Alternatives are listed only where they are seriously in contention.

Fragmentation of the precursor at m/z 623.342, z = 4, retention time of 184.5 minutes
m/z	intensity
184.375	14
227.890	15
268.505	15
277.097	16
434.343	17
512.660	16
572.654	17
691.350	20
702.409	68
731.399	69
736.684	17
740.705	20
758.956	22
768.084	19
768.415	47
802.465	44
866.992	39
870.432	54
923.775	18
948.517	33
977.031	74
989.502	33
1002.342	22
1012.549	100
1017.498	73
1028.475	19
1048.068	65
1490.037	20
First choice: GLQPAAGYESLSNILREFLQKR (confidence 0.90)
Elemental formula: C111H180N32O33; Calculated mass: 2489.3391 Da; Matched intensity: 52%; Bond coverage: 9 of 21; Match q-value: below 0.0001; Protein: Protein BatD (CT0061, Q8KGA7); Protein positions: 217-238
Ion assignments: y11++ at 702.409; y19+++ at 731.399; y12++ at 758.956; y13++ at 802.465; y14++ at 866.992; y15++ at 948.517; y16++ at 977.031; y17++ at 1012.549; y18++ at 1048.068

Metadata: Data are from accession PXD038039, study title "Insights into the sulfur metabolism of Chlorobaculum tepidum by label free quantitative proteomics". Species: Chlorobaculum tepidum TLS. Conditions of this sample: material: whole cell lysate; time: 40 hours post incubation. The digest was prepared with trypsin. Fragmentation = HCD.